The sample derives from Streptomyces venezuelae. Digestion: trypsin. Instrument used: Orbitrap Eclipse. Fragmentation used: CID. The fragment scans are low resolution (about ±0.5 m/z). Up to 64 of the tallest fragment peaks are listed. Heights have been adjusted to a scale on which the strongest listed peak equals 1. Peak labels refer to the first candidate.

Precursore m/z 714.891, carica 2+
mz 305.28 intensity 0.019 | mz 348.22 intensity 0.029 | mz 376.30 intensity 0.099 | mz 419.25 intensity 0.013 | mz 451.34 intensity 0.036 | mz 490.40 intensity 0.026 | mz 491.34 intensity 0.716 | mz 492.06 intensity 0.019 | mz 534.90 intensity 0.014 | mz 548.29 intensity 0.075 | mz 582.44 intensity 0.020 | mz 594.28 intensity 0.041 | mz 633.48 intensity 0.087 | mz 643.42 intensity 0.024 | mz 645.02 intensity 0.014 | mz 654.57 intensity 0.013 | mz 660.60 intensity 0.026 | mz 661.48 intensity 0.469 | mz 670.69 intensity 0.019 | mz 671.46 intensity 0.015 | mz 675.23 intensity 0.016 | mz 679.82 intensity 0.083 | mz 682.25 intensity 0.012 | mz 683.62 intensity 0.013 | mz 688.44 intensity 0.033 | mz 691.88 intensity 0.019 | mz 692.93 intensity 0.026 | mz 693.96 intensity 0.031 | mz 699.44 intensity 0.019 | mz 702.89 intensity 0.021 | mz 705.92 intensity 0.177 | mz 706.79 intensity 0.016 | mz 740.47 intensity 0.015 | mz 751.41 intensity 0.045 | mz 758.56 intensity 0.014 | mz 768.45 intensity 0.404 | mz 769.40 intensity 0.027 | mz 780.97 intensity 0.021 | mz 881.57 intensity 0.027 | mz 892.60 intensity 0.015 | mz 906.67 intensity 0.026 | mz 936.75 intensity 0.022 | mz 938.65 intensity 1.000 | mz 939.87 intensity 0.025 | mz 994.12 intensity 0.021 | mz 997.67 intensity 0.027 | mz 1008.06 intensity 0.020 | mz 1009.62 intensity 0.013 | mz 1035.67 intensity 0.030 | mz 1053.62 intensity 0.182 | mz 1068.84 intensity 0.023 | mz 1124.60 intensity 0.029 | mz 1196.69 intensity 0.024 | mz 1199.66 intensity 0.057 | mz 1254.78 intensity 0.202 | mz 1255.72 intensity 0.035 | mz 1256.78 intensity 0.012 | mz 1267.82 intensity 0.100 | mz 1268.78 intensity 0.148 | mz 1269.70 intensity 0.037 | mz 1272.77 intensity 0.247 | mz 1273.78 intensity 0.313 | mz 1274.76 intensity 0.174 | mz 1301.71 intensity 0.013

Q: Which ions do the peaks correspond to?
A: 768.45 -> y_8, 881.57 -> y_9 +I, 938.65 -> y_10 +G, 1053.62 -> y_11 +D, 376.30 -> b_1 +(tmtpro)-A, 491.34 -> b_2 +D, 548.29 -> b_3 +G, 661.48 -> b_4 +I, 997.67 -> b_8, 1254.78 -> b_11 +AAD, 751.41 -> y_8-NH3, 1035.67 -> y_11-H2O, 643.42 -> b_4-H2O, 348.22 -> a_1, 633.48 -> a_4, 705.92 -> prec-H2O++, 769.40 -> y_8 iso1, 1255.72 -> b_11 iso1

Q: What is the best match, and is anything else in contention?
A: (tmtpro)-ADGIPPAAAADR, probability 99%

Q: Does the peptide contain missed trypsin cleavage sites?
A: No, none.

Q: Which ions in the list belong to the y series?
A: y8, y9, y10 and y11.